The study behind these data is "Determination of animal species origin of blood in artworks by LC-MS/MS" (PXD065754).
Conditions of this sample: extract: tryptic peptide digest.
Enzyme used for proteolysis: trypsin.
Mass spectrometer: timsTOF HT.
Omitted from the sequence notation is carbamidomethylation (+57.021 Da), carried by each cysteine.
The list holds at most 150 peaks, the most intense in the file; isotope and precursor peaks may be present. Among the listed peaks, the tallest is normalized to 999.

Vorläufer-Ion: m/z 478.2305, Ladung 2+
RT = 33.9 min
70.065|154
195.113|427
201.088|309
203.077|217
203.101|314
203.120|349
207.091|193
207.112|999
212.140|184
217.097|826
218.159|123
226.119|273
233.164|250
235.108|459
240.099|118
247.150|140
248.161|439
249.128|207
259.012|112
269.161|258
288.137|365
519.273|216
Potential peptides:
- FSAMGVDTK - weak
Ion assignments: 207.112 (a2), 217.097 (b2-H2O), 235.108 (b2), 248.161 (y2), 288.137 (b3-H2O), 519.273 (y5)